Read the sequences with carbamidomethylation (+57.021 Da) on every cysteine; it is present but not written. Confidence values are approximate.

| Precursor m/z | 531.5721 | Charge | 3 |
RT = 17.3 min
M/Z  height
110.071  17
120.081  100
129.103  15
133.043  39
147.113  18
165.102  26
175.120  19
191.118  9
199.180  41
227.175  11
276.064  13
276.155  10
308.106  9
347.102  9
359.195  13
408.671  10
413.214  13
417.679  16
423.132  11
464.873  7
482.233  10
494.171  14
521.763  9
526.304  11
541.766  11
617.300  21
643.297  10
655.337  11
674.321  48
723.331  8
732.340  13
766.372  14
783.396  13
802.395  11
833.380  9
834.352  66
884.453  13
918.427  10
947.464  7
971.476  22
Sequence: FCDAQSTQEIHEK, probability 0.99
Modifications: only the fixed ones; Monoisotopic mass: 1591.6937 Da; Share of listed intensity explained: 52%; Bonds covered: 12 of 12; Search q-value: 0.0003; Observed mass: 1591.694 Da
Matched peaks: 147.113 (y1) | 276.155 (y2) | 413.214 (y3) | 526.304 (y4) | 655.337 (y5) | 783.396 (y6) | 884.453 (y7) | 971.476 (y8) | 643.297 (y11^2) | 723.331 (y12^2) | 308.106 (b2) | 423.132 (b3) | 494.171 (b4) | 129.103 (y1-H2O) | 766.372 (y6-NH3) | 541.766 (y9-NH3^2) | 276.064 (internal CD) | 347.102 (internal CDA) | 110.071 (H immonium) | 120.081 (F immonium) | 133.043 (C(cam) immonium)

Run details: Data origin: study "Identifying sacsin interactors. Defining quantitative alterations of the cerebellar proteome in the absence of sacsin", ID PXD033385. Species in the dataset: Homo sapiens and Mus musculus. Sample conditions: strain: C57BL/6; material: cerebellum; genotype: Sacs knockout; extract: whole tissue lysate (8 M urea); method: Orbitrap Exploris 480. Proteins were proteolysed with trypsin. The peptide ions were fragmented by HCD.